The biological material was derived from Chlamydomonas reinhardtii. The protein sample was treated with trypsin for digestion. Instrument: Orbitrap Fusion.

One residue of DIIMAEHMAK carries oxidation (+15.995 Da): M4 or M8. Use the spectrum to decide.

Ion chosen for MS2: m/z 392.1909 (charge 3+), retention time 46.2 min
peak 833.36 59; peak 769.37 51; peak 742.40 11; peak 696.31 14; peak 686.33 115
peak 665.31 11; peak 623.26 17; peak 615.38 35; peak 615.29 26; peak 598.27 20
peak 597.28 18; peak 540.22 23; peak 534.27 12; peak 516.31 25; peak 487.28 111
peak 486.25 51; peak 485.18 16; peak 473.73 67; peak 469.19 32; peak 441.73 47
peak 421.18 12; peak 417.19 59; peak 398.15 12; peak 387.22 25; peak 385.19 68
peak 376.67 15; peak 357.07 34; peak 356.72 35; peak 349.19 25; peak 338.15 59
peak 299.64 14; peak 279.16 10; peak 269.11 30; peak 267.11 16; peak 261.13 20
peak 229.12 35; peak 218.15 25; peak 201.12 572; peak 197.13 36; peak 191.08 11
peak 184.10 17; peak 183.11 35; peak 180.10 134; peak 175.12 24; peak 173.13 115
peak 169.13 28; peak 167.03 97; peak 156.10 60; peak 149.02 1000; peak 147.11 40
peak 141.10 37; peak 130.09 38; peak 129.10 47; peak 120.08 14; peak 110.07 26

So it is M4: DIIM[Oxidation]AEHMAK. What is seen for y4 at 486.25, y5 at 615.29 and y6 at 686.33 fits M4 and does not fit M8.

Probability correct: 0.99
Assigned peaks: 147.11 (y1 +K) | 218.15 (y2 +A) | 349.19 (y3 +M) | 486.25 (y4 +H) | 615.29 (y5 +E) | 686.33 (y6 +A) | 833.36 (y7 +M[Oxidation]) | 417.19 (y7(2+)) | 473.73 (y8(2+) +I) | 229.12 (b2 +DI) | 129.10 (y1-H2O) | 130.09 (y1-NH3) | 597.28 (y5-H2O) | 598.27 (y5-NH3) | 299.64 (y5-NH3(2+)) | 769.37 (y7-CH4SO) | 385.19 (y7-CH4SO(2+)) | 441.73 (y8-CH4SO(2+)) | 201.12 (a2) | 338.15 (AEH internal) | 398.15 (EHM internal) | 469.19 (AEHM internal) | 485.18 (M[Oxidation]AEH internal) | 110.07 (Imm-H)